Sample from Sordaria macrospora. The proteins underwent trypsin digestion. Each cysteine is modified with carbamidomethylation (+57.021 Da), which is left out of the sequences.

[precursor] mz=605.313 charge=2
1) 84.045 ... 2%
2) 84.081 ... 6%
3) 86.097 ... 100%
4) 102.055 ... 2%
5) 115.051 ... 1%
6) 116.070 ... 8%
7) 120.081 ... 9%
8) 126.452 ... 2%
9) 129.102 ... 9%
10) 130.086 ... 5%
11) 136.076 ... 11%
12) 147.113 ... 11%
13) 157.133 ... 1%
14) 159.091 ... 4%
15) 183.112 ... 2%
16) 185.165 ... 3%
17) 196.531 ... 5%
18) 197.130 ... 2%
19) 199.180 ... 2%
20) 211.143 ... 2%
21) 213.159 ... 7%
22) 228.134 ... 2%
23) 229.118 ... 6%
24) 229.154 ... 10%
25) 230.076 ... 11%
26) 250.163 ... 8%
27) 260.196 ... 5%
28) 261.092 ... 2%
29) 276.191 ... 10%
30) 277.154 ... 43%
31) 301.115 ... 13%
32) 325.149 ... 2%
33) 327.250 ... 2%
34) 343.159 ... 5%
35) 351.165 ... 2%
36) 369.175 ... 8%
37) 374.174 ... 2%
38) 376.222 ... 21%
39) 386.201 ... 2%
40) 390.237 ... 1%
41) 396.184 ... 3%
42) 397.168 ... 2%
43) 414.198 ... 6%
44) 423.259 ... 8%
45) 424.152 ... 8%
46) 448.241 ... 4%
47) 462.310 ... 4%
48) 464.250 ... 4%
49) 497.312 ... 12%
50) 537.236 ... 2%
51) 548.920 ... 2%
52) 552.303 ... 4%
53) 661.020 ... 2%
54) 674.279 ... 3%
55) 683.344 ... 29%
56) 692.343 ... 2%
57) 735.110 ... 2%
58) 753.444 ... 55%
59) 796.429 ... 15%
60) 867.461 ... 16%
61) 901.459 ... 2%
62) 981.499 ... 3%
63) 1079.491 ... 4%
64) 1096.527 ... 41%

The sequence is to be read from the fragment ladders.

Given a precursor m/z of 605.313 and a charge of 2+, the neutral mass equals 1208.611 Da.

y series, read from the C-terminus, beginning at water plus a proton (19.018):
y1 147.113: +128.095 = K
y2 260.196: +113.083 = L/I
y3 423.259: +163.063 = Y
y4 552.303: +129.044 = E
y5 683.344: +131.041 = M
y6 796.429: +113.085 = L/I
y7 867.461: +71.032 = A
y8 981.499: +114.038 = N
y9 1096.527: +115.028 = tentatively D
Interval from the last y ion to the full peptide (MH+): 113.09 = L/I

From the N-terminus, the b series, with one proton (1.007) as its origin:
b2 229.118: +228.111 = tentatively D + L/I, or E + V, or M + P, order unknown
b3 343.159: +114.041 = N
b4 414.198: +71.039 = A

What the steps support is L(115.028 Da)NALMEYLK; they leave the rest open. L stands for leucine or isoleucine, which have the same mass.

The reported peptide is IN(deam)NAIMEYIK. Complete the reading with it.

- N(deam): calculated 115.027, observed 115.028
The peptide's calculated mass is 1208.611 Da.

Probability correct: 0.99
Labelled peaks:
- 147.113: y_1
- 260.196: y_2
- 423.259: y_3
- 552.303: y_4
- 683.344: y_5
- 796.429: y_6
- 867.461: y_7
- 981.499: y_8
- 1096.527: y_9
- 229.118: b_2
- 343.159: b_3
- 414.198: b_4
- 129.102: y_1-H2O
- 130.086: y_1-NH3
- 1079.491: y_9-NH3
- 325.149: b_3-H2O
- 396.184: b_4-H2O
- 397.168: b_4-NH3
- 386.201: a_4
- 230.076: N(deam)N internal
- 261.092: ME internal
- 277.154: YI internal
- 301.115: N(deam)NA internal
- 374.174: IME internal
- 424.152: MEY internal
- 537.236: IMEY internal
- 84.045: imm(E-H2O)
- 84.081: imm(K-NH3)
- 86.097: imm(L/I)
- 102.055: imm(E)
- 136.076: imm(Y)